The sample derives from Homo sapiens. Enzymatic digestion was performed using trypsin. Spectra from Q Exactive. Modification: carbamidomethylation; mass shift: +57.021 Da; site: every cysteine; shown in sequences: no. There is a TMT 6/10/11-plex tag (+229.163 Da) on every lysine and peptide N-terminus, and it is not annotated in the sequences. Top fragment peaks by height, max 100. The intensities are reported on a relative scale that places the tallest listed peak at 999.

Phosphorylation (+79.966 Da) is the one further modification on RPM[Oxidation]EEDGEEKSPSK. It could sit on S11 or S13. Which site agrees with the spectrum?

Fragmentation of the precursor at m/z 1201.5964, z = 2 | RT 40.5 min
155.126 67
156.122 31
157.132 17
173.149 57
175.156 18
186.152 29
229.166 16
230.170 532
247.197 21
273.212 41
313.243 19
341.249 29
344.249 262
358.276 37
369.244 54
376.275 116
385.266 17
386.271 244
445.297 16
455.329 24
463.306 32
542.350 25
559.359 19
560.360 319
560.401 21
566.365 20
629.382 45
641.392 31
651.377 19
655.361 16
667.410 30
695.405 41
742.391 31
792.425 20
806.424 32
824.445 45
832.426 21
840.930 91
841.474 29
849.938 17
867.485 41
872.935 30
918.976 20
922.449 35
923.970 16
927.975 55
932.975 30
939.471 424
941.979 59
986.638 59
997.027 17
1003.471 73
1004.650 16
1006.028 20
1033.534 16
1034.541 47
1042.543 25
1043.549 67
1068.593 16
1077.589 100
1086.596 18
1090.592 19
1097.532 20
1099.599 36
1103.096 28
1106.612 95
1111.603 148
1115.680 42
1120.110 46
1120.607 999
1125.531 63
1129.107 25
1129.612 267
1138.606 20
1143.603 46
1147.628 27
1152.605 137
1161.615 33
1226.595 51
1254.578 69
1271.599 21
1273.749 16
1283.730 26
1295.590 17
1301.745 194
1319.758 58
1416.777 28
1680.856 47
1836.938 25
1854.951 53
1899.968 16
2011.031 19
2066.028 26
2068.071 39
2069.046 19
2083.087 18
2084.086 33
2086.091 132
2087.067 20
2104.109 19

RPM[Oxidation]EEDGEEKS[Phospho]PSK, with S11 as the site. S11, not S13, is consistent with y2 at 463.306 and y3 at 560.360.

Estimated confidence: 99%
Peak assignments: 376.275 -> y1; 463.306 -> y2; 560.360 -> y3; 386.271 -> b1; 1003.471 -> b6; 445.297 -> y2-18; 542.350 -> y3-18; 629.382 -> y4-98; 986.638 -> y5-98; 1115.680 -> y6-98; 1301.745 -> y8-98; 651.377 -> y8-98(2+); 1416.777 -> y9-98; 695.405 -> b4-64; 824.445 -> b5-64; 939.471 -> b6-64; 1125.531 -> b8-64; 1254.578 -> b9-64; 872.935 -> b11-98(2+); 358.276 -> a1; 455.329 -> a2; 1152.605 -> prec-98(2+); 230.170 -> whole tag